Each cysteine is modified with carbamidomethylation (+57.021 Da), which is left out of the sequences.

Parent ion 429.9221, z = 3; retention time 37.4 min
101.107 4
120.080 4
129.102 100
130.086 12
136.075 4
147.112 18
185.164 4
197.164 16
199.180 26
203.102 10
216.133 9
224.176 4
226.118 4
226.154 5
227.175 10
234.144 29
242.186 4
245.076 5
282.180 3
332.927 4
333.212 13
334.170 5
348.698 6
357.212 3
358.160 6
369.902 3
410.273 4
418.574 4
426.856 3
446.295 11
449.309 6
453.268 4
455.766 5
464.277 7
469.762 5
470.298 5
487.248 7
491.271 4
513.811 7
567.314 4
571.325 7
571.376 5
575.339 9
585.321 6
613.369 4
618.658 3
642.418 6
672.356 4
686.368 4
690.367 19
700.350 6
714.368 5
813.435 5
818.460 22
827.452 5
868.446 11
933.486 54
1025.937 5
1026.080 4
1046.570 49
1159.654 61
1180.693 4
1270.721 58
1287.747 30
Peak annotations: 147.112 -> y1+ +K | 234.144 -> y2+ +S | 333.212 -> y3+ +V | 446.295 -> y4+ +L | 575.339 -> y5+ +E | 690.367 -> y6+ +D | 818.460 -> y7+ +K | 933.486 -> y8+ +D | 1046.570 -> y9+ +L | 1159.654 -> y10+ +L | 242.186 -> b2+ +KL | 470.298 -> b4+ +LD | 357.212 -> b6++ +KD | 571.325 -> b10++ | 129.102 -> y1-H2O+ | 130.086 -> y1-NH3+ | 216.133 -> y2-H2O+ | 672.356 -> y6-H2O+ | 224.176 -> b2-H2O+ | 453.268 -> b4-NH3+ | 348.698 -> b6-NH3++ | 469.762 -> b8-NH3++ | 101.107 -> a1+ | 1287.747 -> prec+ | 199.180 -> internal LL-CO | 227.175 -> internal LL | 245.076 -> internal DE | 358.160 -> internal DEL
Best candidate: KLLDKDELVSK
Chance of being right: 0.99
Other possibilities: -
Monoisotopic mass: 1286.7446 Da; Mass error: -0.1 ppm; Organism: Homo sapiens; Precursor neutral mass: 1286.744 Da

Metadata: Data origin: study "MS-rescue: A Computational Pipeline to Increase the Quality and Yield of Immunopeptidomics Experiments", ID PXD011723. This one is from Homo sapiens. The peptides were analyzed without enzymatic digestion. Spectra from Orbitrap Fusion Lumos.